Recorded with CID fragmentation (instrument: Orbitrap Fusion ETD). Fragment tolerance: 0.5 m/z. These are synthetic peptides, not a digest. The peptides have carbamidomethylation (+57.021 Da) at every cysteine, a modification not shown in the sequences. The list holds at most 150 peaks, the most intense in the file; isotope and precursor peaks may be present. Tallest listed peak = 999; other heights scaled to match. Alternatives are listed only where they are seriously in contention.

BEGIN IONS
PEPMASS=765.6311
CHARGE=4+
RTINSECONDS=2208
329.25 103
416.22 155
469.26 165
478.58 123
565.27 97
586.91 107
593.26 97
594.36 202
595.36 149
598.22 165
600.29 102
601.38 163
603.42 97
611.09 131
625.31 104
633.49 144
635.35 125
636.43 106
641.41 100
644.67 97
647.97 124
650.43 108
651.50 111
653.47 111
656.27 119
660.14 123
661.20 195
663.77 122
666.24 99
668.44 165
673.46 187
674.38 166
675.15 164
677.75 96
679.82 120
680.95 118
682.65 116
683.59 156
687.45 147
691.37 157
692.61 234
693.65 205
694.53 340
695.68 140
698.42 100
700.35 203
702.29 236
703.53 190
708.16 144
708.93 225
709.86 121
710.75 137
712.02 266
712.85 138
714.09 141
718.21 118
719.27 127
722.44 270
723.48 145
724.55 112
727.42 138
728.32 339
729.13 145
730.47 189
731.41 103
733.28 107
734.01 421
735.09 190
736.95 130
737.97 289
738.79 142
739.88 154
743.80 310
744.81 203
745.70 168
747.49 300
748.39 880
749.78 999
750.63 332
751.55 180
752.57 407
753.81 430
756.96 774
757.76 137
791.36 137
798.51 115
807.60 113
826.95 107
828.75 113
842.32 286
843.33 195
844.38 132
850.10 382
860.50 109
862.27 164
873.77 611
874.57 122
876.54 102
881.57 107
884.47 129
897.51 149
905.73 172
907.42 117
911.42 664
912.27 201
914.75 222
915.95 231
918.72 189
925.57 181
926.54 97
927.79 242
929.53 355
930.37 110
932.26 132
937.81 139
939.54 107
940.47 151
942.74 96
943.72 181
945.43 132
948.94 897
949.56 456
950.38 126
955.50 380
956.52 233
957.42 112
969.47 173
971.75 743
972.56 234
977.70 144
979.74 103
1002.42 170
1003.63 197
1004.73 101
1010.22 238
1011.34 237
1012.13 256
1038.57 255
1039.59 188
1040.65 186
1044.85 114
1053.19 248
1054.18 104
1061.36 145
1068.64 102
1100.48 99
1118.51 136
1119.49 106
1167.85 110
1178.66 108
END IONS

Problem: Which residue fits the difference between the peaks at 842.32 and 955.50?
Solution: Gap: 113.18 | Match: leucine or isoleucine (L/I) | Residue mass: 113.08

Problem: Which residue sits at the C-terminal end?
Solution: Lysine (K).

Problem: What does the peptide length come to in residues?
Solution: 25 residues long.

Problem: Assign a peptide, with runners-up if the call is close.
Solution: SQLLAHQFIWNM(ox)KTNIYLDEEGHQK [99%]

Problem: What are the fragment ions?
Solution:
m/z 948.94: y23+++
m/z 971.75: b16++
m/z 911.42: y22+++
m/z 873.77: y21+++
m/z 850.10: y20+++
m/z 955.50: y8
m/z 743.80: b12++
m/z 842.32: y7
m/z 1038.57: b9
m/z 1053.19: b17++
m/z 956.52: y8 M+1
m/z 843.33: y7 M+1
m/z 1039.59: b9 M+1
m/z 925.57: b8
m/z 469.26: y4
m/z 598.22: y5
m/z 727.42: y6
m/z 1118.51: y9
m/z 807.60: b13++
m/z 650.43: b6
m/z 1119.49: y9 M+1
m/z 329.25: b3
m/z 926.54: b8 M+1

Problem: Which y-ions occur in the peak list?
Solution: y4, y5, y6, y7, y8, y9, y20, y21, y22 and y23.

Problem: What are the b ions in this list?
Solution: b3, b6, b8, b9, b12, b13, b16 and b17.

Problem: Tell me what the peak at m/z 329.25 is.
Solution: That's b3 at m/z 329.25, in other words the first 3 residues (SQL), charge 1+.